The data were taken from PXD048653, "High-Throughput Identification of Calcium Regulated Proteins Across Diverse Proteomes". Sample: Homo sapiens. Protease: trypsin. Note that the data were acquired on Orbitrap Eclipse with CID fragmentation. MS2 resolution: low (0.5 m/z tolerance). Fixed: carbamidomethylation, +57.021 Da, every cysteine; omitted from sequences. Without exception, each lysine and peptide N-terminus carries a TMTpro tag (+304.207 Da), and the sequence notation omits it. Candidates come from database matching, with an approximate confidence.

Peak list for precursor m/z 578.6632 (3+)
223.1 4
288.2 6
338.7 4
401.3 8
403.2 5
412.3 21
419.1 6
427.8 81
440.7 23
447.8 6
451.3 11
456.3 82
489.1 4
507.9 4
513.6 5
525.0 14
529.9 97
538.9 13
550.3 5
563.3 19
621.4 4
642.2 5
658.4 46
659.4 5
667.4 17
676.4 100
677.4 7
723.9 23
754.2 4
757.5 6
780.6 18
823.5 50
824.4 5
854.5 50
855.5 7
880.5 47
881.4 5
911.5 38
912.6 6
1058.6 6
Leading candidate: EEIFGPVQEILR
Assignment confidence: very strong
Mods: only the fixed ones
Bonds covered: 9 of 11
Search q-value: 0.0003
Protein match: Retinal dehydrogenase 2 (ALDH1A2, O94788)
Location: 416-427
Protein's organism: Homo sapiens
Observed mass: 1732.968 Da
Stretches of unproven order: E1-E2, Q8-E9
Peak identities: y2 (288.2) | y3 (401.3) | y5 (658.4) | y6 (757.5) | y7 (854.5) | y7^2+ (427.8) | y8 (911.5) | y8^2+ (456.3) | y9^2+ (529.9) | b2 (563.3) | b3 (676.4) | b4 (823.5) | b4^2+ (412.3) | b5 (880.5) | b5^2+ (440.7) | b7^2+ (538.9) | b9^2+ (667.4) | b10^2+ (723.9) | b11^2+ (780.6) | y5 M+1 (659.4) | b3 M+1 (677.4) | b4 M+1 (824.4) | y7 M+1 (855.5) | b5 M+1 (881.4) | y8 M+1 (912.6)